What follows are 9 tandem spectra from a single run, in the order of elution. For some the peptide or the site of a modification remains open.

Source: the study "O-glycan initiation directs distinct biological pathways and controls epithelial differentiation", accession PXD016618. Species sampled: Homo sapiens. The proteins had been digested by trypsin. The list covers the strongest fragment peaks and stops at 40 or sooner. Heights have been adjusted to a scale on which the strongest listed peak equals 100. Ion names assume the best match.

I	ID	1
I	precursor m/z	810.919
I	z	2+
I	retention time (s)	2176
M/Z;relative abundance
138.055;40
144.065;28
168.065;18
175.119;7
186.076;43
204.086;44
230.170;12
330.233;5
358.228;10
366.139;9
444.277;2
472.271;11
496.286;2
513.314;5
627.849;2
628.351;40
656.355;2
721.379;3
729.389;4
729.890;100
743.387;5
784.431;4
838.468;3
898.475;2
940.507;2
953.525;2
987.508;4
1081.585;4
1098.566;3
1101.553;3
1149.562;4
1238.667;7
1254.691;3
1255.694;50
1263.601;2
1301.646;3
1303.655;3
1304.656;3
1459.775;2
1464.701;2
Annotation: 175.119 y1; 513.314 y4; 784.431 y7; 898.475 y8; 358.228 b1; 472.271 b2; 656.355 b4; 743.387 b5; 953.525 b7; 1081.585 b8; 496.286 y4-NH3; 330.233 a1; 444.277 a2; 138.055 HexNAc fragment; 144.065 HexNAc fragment; 168.065 HexNAc-2H2O; 186.076 HexNAc-H2O; 204.086 HexNAc; 366.139 HexHexNAc; 628.351 Y0++; 729.890 Y1++; 1255.694 Y0; 230.170 intact tag
Peptide matches:
- [TMT6plex]-QNPSSPLQR and O-linked sugar of composition HexNAc1Hex1 (+365.132 Da), position not fixed by the fragments 0.90

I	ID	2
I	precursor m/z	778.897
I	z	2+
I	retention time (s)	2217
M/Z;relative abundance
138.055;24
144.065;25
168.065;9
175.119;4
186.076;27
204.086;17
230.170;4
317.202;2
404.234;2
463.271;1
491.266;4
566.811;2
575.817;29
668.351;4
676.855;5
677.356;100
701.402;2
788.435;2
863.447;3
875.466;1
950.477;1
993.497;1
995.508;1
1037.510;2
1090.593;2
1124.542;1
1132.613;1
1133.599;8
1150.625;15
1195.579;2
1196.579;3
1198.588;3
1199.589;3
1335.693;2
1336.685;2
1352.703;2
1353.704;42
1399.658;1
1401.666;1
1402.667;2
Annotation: 175.119 y1; 317.202 b1; 404.234 b2; 491.266 b3; 701.402 b5; 788.435 b6; 875.466 b7; 463.271 a3; 138.055 HexNAc fragment; 144.065 HexNAc fragment; 168.065 HexNAc-2H2O; 186.076 HexNAc-H2O; 204.086 HexNAc; 575.817 Y0++; 677.356 Y1++; 1150.625 Y0; 1353.704 Y1; 230.170 intact tag
Peptide matches:
- [TMT6plex]-SSSPLSSTR, carrying O-linked sugar of composition HexNAc2 (+406.159 Da) at an undetermined site 0.90

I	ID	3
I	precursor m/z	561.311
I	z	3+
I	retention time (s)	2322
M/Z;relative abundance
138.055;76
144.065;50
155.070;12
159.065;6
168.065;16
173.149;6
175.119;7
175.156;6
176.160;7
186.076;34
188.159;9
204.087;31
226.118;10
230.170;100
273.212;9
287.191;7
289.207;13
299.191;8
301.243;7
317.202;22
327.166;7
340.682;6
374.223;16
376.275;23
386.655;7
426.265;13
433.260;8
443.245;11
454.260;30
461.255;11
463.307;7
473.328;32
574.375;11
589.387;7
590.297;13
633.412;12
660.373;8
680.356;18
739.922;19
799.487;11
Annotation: 376.275 y1; 473.328 y2; 574.375 y3; 799.487 y5; 317.202 b1; 454.260 b2; 680.356 b4; 340.682 b4++; 289.207 a1; 426.265 a2; 138.055 HexNAc fragment; 144.065 HexNAc fragment; 168.065 HexNAc-2H2O; 186.076 HexNAc-H2O; 204.087 HexNAc; 739.922 Y0++; 226.118 PQ internal; 327.166 PQT internal; 230.170 intact tag
Peptide matches:
- [TMT6plex]-SHPEPQTPK[TMT6plex] with O-linked sugar of composition HexNAc1 (+203.079 Da); the site is not settled 0.90

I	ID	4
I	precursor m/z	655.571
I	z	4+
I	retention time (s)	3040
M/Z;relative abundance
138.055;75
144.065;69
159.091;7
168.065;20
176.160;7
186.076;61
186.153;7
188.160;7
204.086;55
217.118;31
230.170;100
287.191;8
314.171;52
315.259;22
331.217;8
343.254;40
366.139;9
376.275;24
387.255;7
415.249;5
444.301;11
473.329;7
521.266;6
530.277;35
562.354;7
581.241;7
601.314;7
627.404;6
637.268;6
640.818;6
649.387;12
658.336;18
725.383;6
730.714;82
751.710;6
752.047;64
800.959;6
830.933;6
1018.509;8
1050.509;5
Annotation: 376.275 y1; 562.354 y2; 649.387 y3; 725.383 y11++; 287.191 b1; 415.249 b2; 530.277 b3; 601.314 b4; 658.336 b5; 387.255 a2; 138.055 HexNAc fragment; 144.065 HexNAc fragment; 168.065 HexNAc-2H2O; 186.076 HexNAc-H2O; 204.086 HexNAc; 366.139 HexHexNAc; 752.047 Y0+++; 159.091 immonium W; 230.170 intact tag
Peptide matches:
- [TMT6plex]-GQDAGM[Oxidation]ASGRTEAQSWK[TMT6plex] plus O-linked sugar of composition HexNAc1Hex1 (+365.132 Da), site not determined 0.90

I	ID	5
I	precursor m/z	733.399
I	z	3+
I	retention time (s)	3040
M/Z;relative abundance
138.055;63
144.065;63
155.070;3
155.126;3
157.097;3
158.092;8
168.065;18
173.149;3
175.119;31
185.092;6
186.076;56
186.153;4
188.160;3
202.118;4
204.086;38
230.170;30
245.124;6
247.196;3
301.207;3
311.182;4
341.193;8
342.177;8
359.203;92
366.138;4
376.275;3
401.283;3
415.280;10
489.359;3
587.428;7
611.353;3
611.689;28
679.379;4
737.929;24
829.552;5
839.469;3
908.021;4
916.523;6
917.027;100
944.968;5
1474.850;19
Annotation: no assignments
Peptide matches: unknown

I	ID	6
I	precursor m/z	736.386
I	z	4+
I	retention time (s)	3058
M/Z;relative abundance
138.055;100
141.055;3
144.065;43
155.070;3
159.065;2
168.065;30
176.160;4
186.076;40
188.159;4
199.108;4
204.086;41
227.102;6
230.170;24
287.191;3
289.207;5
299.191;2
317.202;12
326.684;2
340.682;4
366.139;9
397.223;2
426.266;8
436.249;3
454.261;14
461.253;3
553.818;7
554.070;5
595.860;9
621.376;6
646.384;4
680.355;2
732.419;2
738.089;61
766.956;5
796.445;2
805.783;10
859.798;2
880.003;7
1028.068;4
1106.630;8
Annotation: 621.376 y4; 595.860 y7++; 646.384 y8++; 766.956 y10++; 880.003 y12++; 317.202 b1; 454.261 b2; 680.355 b4; 340.682 b4++; 397.223 b5++; 461.253 b6++; 796.445 b10++; 436.249 b2-H2O; 289.207 a1; 426.266 a2; 138.055 HexNAc fragment; 144.065 HexNAc fragment; 168.065 HexNAc-2H2O; 186.076 HexNAc-H2O; 204.086 HexNAc; 366.139 HexHexNAc; 553.818 Y0++++; 738.089 Y0+++; 805.783 Y1+++; 1106.630 Y0++; 199.108 TP internal; 227.102 PE internal; 230.170 intact tag; 554.070 Y0++++ isotope
Peptide matches:
- [TMT6plex]-SHPELQTPK[TMT6plex]DSTGK[TMT6plex], carrying O-linked sugar of composition HexNAc2Hex2 (+730.264 Da) at an undetermined site 0.90

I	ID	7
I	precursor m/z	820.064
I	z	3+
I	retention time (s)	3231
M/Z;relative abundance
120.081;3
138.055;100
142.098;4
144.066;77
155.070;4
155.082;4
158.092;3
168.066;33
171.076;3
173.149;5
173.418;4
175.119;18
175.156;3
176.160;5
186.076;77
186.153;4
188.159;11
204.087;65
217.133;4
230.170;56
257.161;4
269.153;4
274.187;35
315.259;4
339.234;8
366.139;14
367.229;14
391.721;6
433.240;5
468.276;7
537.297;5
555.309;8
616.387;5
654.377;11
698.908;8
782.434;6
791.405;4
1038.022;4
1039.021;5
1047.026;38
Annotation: 175.119 y1; 274.187 y2; 791.405 y7; 367.229 b1; 468.276 b2; 555.309 b3; 654.377 b4; 782.434 b5; 391.721 b5++; 158.092 y1-NH3; 257.161 y2-NH3; 537.297 b3-H2O; 269.153 b3-H2O++; 433.240 b6-H2O++; 339.234 a1; 138.055 HexNAc fragment; 144.066 HexNAc fragment; 168.066 HexNAc-2H2O; 186.076 HexNAc-H2O; 204.087 HexNAc; 366.139 HexHexNAc; 1047.026 Y0++; 155.082 GP internal; 120.081 immonium F; 230.170 intact tag
Peptide matches:
- [TMT6plex]-HTSVQTTSSGSGPFTDVR with O-linked sugar of composition HexNAc1Hex1 (+365.132 Da) (unlocalised) 0.90

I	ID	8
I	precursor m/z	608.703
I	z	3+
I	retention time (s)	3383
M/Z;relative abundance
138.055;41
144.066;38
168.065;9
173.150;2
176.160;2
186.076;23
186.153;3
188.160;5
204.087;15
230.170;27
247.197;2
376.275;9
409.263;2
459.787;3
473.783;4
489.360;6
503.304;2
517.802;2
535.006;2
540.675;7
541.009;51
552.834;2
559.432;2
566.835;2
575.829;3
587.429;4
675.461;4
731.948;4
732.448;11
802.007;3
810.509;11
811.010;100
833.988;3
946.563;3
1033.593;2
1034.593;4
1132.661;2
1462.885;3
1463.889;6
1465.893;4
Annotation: 376.275 y1; 489.360 y2; 675.461 y4; 1034.593 y7; 517.802 y7++; 587.429 b1; 409.263 b3++; 946.563 b4; 473.783 b4++; 1033.593 b5; 1132.661 b6; 566.835 b6++; 559.432 a1; 138.055 HexNAc fragment; 144.066 HexNAc fragment; 168.065 HexNAc-2H2O; 186.076 HexNAc-H2O; 204.087 HexNAc; 541.009 Y0+++; 811.010 Y0++; 230.170 intact tag
Peptide matches:
- [TMT6plex]-K[TMT6plex]TEESVLK[TMT6plex] + O-linked sugar of composition HexNAc1 (+203.079 Da) (site open) 0.90

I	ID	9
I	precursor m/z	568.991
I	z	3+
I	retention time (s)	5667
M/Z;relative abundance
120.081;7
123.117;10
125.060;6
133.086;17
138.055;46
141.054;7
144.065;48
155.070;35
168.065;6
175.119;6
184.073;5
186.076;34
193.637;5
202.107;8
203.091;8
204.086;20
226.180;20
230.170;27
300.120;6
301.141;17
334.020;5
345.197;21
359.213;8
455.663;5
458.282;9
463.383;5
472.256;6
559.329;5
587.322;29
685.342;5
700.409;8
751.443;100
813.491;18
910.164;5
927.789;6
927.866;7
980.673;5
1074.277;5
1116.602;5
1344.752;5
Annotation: 175.119 y1; 345.197 b1; 458.282 b2; 587.322 b3; 700.409 b4; 813.491 b5; 559.329 a3; 138.055 HexNAc fragment; 144.065 HexNAc fragment; 168.065 HexNAc-2H2O; 186.076 HexNAc-H2O; 204.086 HexNAc; 751.443 Y0++; 230.170 intact tag
Peptide matches:
- [TMT6plex]-DLELLIQTATR, carrying O-linked sugar of composition HexNAc1 (+203.079 Da) at an undetermined site 0.90